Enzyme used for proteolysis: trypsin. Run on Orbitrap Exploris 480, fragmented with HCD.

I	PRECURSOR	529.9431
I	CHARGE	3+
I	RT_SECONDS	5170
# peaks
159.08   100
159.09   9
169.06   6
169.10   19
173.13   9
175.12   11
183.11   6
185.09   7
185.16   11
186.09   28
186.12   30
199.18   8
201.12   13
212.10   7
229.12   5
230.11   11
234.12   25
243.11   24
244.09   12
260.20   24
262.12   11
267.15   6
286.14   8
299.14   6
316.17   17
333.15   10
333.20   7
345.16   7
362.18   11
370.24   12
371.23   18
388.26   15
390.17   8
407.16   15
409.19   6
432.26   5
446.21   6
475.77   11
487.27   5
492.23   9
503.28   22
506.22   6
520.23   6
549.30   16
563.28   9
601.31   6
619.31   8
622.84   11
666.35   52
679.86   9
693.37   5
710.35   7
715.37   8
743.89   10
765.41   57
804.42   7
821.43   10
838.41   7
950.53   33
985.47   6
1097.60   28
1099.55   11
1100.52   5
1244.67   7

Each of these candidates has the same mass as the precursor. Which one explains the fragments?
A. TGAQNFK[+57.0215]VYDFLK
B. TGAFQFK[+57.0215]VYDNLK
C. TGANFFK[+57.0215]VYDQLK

Select C (TGANFFK[+57.0215]VYDQLK).

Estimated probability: 90%
Fragment assignments: y2 +LK (260.20); y3 +Q (388.26); y4 +D (503.28); y5 +Y (666.35); y6 +V (765.41); y7 +K[+57.0215] (950.53); y7++ (475.77); y8 +F (1097.60); y8++ (549.30); y9 +F (1244.67); y9++ (622.84); y10++ +N (679.86); y11++ +A (715.37); y12++ +G (743.89); b2 +TG (159.08); b3 +A (230.11); y3-H2O (370.24); y3-NH3 (371.23); b3-H2O (212.10); int. AN (186.09); int. NF-CO (234.12); int. GAN (243.11); int. DQ (244.09); int. NF (262.12); int. YDQ (407.16); int. NFF (409.19); int. FK[+57.0215]V (432.26); int. VYDQ (506.22); int. K[+57.0215]VYD (563.28)